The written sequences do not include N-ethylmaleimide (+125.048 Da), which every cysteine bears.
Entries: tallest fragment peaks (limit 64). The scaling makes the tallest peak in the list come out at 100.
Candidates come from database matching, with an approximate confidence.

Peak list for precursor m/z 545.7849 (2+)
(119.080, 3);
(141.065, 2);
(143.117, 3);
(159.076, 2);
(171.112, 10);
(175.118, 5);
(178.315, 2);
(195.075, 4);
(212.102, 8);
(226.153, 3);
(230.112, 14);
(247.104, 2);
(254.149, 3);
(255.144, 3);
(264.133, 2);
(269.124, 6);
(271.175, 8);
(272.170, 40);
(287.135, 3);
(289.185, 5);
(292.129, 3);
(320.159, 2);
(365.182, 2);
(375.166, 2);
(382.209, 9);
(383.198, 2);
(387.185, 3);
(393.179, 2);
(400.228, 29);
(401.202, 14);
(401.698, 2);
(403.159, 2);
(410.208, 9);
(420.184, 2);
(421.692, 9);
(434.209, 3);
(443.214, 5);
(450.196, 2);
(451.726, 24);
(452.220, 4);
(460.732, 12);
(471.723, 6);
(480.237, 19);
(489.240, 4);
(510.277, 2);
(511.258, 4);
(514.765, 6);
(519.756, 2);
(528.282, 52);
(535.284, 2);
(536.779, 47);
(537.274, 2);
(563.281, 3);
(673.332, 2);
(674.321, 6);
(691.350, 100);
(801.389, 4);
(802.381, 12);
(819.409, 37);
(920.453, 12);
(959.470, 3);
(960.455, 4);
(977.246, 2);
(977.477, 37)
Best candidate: LGTQYQQPR
Confidence: secure, 99%
Other possibilities: none found
Mods: none
Chemical formula: C47H75N15O15
Precursor mass error: -1.3 ppm
Matched intensity: 87%
Backbone bonds with an ion: 7 of 8
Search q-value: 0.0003
Order not shown by the fragments: Q4-Y5
Peak annotations:
(119.080, 3) "?";
(141.065, 2) "internal GT-H2O";
(143.117, 3) "a2";
(159.076, 2) "internal GT";
(171.112, 10) "b2";
(175.118, 5) "y1";
(178.315, 2) "?";
(195.075, 4) "?";
(212.102, 8) "internal TQ-H2O";
(226.153, 3) "?";
(230.112, 14) "internal TQ";
(247.104, 2) "?";
(254.149, 3) "b3-H2O";
(255.144, 3) "y2-NH3";
(264.133, 2) "internal QY-CO";
(269.124, 6) "internal GTQ-H2O";
(271.175, 8) "?";
(272.170, 40) "y2";
(287.135, 3) "internal GTQ";
(289.185, 5) "?";
(292.129, 3) "internal QY";
(320.159, 2) "?";
(365.182, 2) "?";
(375.166, 2) "?";
(382.209, 9) "b4-H2O";
(383.198, 2) "b4-NH3";
(387.185, 3) "?";
(393.179, 2) "?";
(400.228, 29) "y3";
(401.202, 14) "?";
(401.698, 2) "y6-NH3²⁺";
(403.159, 2) "?";
(410.208, 9) "y6²⁺";
(420.184, 2) "internal QYQ";
(421.692, 9) "?";
(434.209, 3) "?";
(443.214, 5) "?";
(450.196, 2) "internal GTQY";
(451.726, 24) "y7-H2O²⁺";
(452.220, 4) "y7-NH3²⁺";
(460.732, 12) "y7²⁺";
(471.723, 6) "?";
(480.237, 19) "y8-H2O²⁺";
(489.240, 4) "y8²⁺";
(510.277, 2) "y4-H2O";
(511.258, 4) "y4-NH3";
(514.765, 6) "?";
(519.756, 2) "?";
(528.282, 52) "y4";
(535.284, 2) "a5";
(536.779, 47) "precursor-H2O²⁺";
(537.274, 2) "precursor-NH3²⁺";
(563.281, 3) "b5";
(673.332, 2) "b6-H2O";
(674.321, 6) "b6-NH3";
(691.350, 100) "b6";
(801.389, 4) "b7-H2O";
(802.381, 12) "b7-NH3";
(819.409, 37) "b7";
(920.453, 12) "y7";
(959.470, 3) "y8-H2O";
(960.455, 4) "y8-NH3";
(977.246, 2) "?";
(977.477, 37) "y8"

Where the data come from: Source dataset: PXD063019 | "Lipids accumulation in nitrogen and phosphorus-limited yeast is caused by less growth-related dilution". Organisms in this study: Yarrowia lipolytica and Rhodotorula toruloides. Sample details: strain: IFO0880; material: cells; method: label-free data-dependent acquisition, Orbitrap Fusion Lumos. Protease used: trypsin. The fragments were produced by HCD.